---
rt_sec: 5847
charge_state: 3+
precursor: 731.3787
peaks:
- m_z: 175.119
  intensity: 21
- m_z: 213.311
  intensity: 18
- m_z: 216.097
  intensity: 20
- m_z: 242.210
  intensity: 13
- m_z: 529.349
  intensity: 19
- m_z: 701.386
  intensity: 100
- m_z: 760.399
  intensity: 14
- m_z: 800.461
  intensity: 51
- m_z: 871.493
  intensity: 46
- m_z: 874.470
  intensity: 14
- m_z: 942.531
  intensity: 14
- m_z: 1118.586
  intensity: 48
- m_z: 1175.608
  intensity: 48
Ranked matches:
1. QAAHLIEEATDAAAVGDLAGLR: fairly high
Mods: none
Formula: C93H154N28O33
Mass error: -4.1 ppm
Explained intensity: 59%
Bond coverage: 6 of 21
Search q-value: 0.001
Measured neutral mass: 2191.114 Da
Stretches of unproven order: Q1-A12, G16-D17, L18-L21
Peak labels: [(175.119, "y1+"), (529.349, "y5+"), (701.386, "y7+"), (800.461, "y8+"), (871.493, "y9+"), (942.531, "y10+")]

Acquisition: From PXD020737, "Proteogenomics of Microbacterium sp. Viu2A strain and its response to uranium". Sampled organism(s): Microbacterium sp. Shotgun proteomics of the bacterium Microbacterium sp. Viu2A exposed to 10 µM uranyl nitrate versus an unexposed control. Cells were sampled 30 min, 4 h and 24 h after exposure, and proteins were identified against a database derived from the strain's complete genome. Conditions of this sample: strain: Viu2A. The digest was prepared with trypsin. Data acquired on Q Exactive HF.